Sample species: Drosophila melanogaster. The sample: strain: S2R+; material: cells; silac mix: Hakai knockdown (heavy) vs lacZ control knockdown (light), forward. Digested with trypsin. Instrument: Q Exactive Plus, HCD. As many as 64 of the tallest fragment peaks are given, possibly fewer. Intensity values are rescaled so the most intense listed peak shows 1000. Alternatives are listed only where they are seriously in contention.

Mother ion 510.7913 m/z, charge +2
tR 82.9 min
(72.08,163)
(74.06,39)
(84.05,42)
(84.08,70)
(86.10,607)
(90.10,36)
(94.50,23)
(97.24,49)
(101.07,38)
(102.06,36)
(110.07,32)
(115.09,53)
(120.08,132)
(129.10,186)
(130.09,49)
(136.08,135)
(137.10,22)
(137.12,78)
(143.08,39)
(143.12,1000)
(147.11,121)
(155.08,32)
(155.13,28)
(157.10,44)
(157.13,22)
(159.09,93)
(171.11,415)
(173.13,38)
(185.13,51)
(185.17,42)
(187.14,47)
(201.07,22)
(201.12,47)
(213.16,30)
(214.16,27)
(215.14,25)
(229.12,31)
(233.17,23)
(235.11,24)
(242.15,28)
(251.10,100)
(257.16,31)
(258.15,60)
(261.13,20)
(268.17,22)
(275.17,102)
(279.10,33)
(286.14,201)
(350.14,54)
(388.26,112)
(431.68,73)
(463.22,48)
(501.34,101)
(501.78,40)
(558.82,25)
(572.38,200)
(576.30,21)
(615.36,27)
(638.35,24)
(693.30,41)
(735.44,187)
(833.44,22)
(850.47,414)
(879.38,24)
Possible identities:
1) GLDYALLQK, 99%
PTMs: none; Formula: C47H77N11O14; Calculated mass: 1019.5651 Da; Precursor error: +2.8 ppm; Source protein: Beag (beag, Q9VHH8); Residues the ladder does not order: G1-L2
Annotation: 147.11 [y1], 275.17 [y2], 388.26 [y3], 501.34 [y4], 572.38 [y5], 735.44 [y6], 850.47 [y7], 171.11 [b2], 286.14 [b3], 129.10 [y1-H2O], 130.09 [y1-NH3], 257.16 [y2-H2O], 833.44 [y7-NH3], 143.12 [a2], 258.15 [a3], 501.78 [prec-H2O++], 157.13 [AL-CO internal], 185.13 [AL internal], 201.12 [LD-CO internal], 214.16 [LQ-CO internal], 229.12 [LD internal], 235.11 [YA internal], 242.15 [LQ internal], 251.10 [DY-CO internal], 279.10 [DY internal], 350.14 [DYA internal], 463.22 [LDYA internal], 84.05 [imm Q-NH3], 84.08 [imm K-NH3], 86.10 [imm L/I], 101.07 [imm Q], 136.08 [imm Y]